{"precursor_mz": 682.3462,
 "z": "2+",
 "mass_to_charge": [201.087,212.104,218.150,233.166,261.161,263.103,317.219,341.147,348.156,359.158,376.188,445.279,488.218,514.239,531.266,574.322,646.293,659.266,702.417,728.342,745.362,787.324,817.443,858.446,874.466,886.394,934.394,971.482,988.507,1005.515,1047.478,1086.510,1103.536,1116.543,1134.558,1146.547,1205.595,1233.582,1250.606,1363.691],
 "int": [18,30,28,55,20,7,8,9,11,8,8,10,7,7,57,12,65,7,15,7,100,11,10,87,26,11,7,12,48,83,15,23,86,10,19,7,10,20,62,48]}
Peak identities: 218.150 (y2); 233.166 (a2); 261.161 (b2); 263.103 (internal FD); 317.219 (y3); 376.188 (b3); 445.279 (y4); 574.322 (y5); 702.417 (y6); 817.443 (y7); 874.466 (y8); 971.482 (y9-NH3); 988.507 (y9); 1047.478 (b9); 1086.510 (y10-NH3); 1103.536 (y10); 1146.547 (b10); 1233.582 (y11-NH3); 1250.606 (y11); 1363.691 (precursor)
Hits: {"IFDNGDKEQVAK": 0.99}
PTMs: none; Monoisotopic mass: 1362.6779 Da; Matched intensity: 48%; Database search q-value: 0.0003; Taxon: Saccharomyces cerevisiae; Observed mass: 1362.678 Da; Peptide ends: one end was not made by the enzyme; Residues whose order the peaks leave open: A11-K12

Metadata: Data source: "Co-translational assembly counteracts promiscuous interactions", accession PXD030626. Species sampled: Saccharomyces cerevisiae. Conditions of this sample: material: affinity pull-down eluate. Digestion was done with trypsin. Instrument of acquisition: Orbitrap Fusion Lumos. These are deconvoluted peaks, so an ion of higher charge, the precursor included, can appear at its 1+ m/z.